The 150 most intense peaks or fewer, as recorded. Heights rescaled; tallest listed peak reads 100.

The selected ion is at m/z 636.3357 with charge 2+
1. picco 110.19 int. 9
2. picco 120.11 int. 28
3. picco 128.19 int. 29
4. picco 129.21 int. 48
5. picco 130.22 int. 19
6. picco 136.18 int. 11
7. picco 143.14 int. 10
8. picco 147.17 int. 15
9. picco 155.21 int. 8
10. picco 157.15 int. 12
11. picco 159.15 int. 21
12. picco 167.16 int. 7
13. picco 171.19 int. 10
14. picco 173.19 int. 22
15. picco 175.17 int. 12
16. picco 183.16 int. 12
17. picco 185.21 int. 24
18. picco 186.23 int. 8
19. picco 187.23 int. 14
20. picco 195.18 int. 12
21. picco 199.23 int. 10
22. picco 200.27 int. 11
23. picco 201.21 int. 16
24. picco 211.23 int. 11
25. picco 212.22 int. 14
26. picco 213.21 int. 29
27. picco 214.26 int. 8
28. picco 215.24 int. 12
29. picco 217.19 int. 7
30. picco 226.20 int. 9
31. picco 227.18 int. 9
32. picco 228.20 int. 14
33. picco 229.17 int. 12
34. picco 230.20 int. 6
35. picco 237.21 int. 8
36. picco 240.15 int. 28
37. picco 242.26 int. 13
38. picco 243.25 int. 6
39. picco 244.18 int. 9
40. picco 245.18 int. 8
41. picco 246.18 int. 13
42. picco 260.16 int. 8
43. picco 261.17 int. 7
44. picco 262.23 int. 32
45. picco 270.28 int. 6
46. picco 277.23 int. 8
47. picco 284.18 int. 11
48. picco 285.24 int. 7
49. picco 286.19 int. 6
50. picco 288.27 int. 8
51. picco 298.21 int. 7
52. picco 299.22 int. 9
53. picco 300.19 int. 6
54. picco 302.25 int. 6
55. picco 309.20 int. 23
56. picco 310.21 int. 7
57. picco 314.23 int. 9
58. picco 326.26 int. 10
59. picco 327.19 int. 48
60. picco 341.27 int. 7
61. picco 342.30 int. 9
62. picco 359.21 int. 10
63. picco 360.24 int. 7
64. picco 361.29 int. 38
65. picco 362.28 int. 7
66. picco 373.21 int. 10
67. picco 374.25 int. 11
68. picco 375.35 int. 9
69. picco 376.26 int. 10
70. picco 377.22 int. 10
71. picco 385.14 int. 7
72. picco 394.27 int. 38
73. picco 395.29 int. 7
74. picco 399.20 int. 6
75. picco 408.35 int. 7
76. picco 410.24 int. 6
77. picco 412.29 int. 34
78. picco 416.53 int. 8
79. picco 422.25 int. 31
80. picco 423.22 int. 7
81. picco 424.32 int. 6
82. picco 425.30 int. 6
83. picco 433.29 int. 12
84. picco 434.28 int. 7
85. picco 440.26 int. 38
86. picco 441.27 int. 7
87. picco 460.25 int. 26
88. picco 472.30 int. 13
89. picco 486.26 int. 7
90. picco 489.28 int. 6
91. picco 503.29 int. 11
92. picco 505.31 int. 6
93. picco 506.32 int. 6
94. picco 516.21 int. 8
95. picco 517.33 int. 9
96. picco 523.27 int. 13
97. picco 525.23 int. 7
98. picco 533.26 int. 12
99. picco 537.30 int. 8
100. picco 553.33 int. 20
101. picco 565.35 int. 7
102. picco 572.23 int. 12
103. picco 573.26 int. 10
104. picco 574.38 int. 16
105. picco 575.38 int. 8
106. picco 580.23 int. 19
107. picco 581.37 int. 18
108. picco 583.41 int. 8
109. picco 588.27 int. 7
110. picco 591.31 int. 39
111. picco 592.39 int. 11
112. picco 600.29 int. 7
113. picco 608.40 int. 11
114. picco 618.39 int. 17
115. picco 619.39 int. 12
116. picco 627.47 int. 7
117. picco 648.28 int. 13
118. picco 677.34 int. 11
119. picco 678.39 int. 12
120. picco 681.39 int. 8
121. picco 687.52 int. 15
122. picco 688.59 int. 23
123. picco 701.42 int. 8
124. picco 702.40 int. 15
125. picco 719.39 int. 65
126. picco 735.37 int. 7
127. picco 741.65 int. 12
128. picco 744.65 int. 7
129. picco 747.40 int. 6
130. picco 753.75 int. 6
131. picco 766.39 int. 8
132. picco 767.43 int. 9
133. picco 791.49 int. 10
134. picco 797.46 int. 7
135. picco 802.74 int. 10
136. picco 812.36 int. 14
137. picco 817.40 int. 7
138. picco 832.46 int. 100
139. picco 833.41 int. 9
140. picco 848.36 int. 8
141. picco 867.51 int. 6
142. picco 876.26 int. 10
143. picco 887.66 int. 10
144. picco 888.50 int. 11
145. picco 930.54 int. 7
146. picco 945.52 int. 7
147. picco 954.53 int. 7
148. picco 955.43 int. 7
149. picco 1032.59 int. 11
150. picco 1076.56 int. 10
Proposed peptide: [Gln->pyro-Glu]-QQSILQMVVDK
P(correct): 0.99
Competing matches: none close
Formula: C55H94N14O18S
Precursor mass error: -1.8 ppm
Explained intensity: 36%
Bond coverage: 9 of 10
Fragment assignments:
129.21 y1-H2O
147.17 y1
212.22 a2
240.15 b2
244.18 y2-H2O
262.23 y2
299.22 a3
309.20 b3-H2O
327.19 b3
361.29 y3
362.28 y3 M+1
412.29 a4
422.25 b4-H2O
440.26 b4
441.27 b4 M+1
460.25 y4
553.33 b5
591.31 y5
592.39 y5 M+1
681.39 b6
701.42 y6-H2O
702.40 y6-NH3
719.39 y6
812.36 b7
832.46 y7
833.41 y7 M+1
945.52 y8
1032.59 y9

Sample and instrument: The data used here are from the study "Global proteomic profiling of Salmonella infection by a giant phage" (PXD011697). Taxon: Salmonella phage SPN3US. Recorded for this sample: material: cells; medium: M9CA medium with glucose. Enzyme: trypsin. The mass spectrometer used for acquisition was Orbitrap Fusion Lumos. Expect fragment mass errors of up to 0.5 m/z.